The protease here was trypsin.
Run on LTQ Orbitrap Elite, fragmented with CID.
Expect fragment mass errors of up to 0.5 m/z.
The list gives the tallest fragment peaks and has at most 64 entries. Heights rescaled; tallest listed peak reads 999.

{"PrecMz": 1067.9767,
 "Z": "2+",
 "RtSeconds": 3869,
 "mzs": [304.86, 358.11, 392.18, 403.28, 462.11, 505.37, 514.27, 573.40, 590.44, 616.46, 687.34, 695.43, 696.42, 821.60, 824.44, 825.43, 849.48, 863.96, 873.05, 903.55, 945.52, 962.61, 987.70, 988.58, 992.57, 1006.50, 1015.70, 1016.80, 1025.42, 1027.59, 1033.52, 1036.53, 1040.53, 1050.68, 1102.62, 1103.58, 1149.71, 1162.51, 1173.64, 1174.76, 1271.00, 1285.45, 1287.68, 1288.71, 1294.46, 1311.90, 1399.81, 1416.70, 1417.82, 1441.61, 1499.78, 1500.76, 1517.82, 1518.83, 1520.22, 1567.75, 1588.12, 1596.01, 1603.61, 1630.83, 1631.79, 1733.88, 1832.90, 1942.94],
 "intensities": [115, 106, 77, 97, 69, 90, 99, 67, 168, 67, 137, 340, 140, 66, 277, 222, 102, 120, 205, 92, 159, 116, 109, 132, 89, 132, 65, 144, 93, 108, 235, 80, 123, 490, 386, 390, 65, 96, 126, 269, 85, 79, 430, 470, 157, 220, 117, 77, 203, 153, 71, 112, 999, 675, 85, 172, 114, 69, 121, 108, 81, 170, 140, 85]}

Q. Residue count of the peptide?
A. Residue count: 17.

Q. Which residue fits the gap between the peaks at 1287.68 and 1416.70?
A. They sit 129.02 apart, and that matches glutamate (E) (residue mass 129.04).

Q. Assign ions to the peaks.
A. b3 392.18 | y3 403.28 | b4 505.37 | y4-H2O 514.27 | a5 590.44 | y5 695.43 | y5 13C 696.42 | y6 824.44 | b8-NH3 945.52 | b8 962.61 | y7 987.70 | b9-H2O 1015.70 | b9 1033.52 | y8 1102.62 | y9 1173.64 | y10 1287.68 | b11 1311.90 | y11 1416.70 | y12-H2O 1499.78 | y12-NH3 1500.76 | y12 1517.82 | y12 13C 1518.83 | b13 1603.61 | y13 1630.83 | y13 13C 1631.79 | b16-H2O 1942.94

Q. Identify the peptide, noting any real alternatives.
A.
  FDELITENADYEYEVER - 0.99

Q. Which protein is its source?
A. DUF4132 domain-containing protein (SAMEA1402366_03322, A0AB74R811), residues 709 to 725; it is shared, with other genes numbering 5.

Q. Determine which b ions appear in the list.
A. b3, b4, b8, b9, b11 and b13.

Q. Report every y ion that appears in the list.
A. y3, y5, y6, y7, y8, y9, y10, y11, y12 and y13.